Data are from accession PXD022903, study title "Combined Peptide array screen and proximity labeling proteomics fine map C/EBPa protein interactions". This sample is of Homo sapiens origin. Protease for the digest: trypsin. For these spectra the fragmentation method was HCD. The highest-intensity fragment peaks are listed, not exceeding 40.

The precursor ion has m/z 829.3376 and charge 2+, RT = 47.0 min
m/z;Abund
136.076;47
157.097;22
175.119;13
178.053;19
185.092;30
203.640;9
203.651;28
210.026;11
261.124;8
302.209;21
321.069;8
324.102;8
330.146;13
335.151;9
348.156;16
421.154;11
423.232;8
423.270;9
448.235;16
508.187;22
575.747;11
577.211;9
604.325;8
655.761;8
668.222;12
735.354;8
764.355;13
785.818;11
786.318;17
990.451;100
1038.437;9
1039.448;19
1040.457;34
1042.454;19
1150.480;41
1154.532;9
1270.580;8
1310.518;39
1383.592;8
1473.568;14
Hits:
- SPYC(cam)C(cam)PEC(cam)GVLC(cam)R (near certain, 99%)
Precursor error: +5.4 ppm
Matched intensity: 69%
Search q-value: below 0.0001
Source protein: Zinc finger protein 592 (ZNF592, Q92610)
Residues: 766-778
Taxon: Homo sapiens
Observed mass: 1656.661 Da
Order not shown by the fragments: P6-E7, G9-V10
Fragment matches:
immonium Y	136.076
a2	157.097
y1	175.119
b2	185.092
internal-PY	261.124
internal-C(cam)C(cam)	321.069
internal-YC(cam)	324.102
b3-18	330.146
y2	335.151
b3	348.156
internal-PYC(cam)	421.154
y3	448.235
b4	508.187
y9^2	575.747
y5	604.325
y10^2	655.761
b5	668.222
y6	764.355
y12^2	785.818
y12^2 iso1	786.318
y8	990.451
y9	1150.480
y10	1310.518
y11	1473.568